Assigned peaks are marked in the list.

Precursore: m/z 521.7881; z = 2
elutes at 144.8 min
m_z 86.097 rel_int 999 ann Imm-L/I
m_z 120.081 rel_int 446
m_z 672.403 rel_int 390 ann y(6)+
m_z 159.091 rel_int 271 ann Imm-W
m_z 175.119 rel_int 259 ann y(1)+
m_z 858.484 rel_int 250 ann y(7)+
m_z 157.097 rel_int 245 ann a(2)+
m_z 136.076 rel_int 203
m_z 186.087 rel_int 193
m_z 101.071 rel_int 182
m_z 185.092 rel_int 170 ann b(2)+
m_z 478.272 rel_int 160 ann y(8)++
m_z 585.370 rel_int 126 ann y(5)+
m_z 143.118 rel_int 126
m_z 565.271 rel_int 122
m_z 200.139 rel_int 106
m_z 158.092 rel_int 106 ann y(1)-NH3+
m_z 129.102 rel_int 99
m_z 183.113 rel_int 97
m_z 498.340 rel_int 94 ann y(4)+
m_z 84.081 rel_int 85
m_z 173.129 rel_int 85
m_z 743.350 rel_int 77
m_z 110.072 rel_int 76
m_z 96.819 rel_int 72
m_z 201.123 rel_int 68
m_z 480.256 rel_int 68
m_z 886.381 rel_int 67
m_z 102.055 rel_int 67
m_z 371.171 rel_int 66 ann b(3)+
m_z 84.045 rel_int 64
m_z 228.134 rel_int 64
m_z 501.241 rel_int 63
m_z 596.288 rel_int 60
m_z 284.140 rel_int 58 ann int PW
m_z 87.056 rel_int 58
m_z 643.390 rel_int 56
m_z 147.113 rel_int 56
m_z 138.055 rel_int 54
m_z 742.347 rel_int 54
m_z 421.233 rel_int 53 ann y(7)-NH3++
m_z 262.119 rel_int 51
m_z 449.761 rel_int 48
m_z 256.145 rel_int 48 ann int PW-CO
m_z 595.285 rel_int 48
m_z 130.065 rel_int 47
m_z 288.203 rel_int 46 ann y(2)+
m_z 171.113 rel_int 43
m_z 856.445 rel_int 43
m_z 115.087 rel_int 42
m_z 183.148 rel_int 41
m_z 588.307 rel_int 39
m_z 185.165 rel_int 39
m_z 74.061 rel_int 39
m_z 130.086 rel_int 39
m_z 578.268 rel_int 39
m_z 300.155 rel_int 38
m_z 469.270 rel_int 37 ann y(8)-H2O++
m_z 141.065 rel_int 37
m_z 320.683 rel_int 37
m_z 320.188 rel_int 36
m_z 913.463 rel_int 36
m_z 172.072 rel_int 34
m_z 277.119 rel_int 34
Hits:
1. SPWSSPLLR 99%
Elemental formula: C48H75N13O13
Calculated mass: 1041.5607 Da
Precursor mass error: +0.9 ppm
Intensity explained: 49%
Order not fixed by the main ion series: P6-L7

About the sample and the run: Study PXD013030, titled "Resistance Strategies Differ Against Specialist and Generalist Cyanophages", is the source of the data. Protein digestion was performed with trypsin. Instrument used: Q Exactive. Fragmentation used: HCD.